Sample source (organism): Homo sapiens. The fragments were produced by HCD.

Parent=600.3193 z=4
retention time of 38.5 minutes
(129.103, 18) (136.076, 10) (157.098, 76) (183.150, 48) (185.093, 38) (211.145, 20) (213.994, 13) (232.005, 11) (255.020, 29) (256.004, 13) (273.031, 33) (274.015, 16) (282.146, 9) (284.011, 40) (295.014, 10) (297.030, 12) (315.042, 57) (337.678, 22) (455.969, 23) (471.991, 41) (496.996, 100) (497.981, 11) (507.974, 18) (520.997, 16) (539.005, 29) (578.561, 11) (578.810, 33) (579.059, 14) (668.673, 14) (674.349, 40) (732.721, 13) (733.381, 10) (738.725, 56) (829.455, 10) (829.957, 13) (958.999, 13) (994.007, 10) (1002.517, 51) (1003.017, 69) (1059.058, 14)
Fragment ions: 129.103 [y1-H2O], 136.076 [immonium Y], 157.098 [a2], 185.093 [b2], 282.146 [b3], 337.678 [y6++], 578.561 [y22++++], 668.673 [y19+++], 674.349 [y6], 738.725 [y21+++], 829.455 [y15++], 829.957 [y15++ 13C], 958.999 [y18++], 994.007 [y19-NH3++], 1002.517 [y19++], 1003.017 [y19++ 13C], 1059.058 [y20++]
Proposed peptides:
1. SPPLSGSDTYPRGPAKLPQSQSK, probability 90%
Formula: C104H168N30O35
Mass error: +8.0 ppm
Explained intensity: 44%
Backbone bonds with an ion: 7 of 22
Precursor neutral mass: 2397.248 Da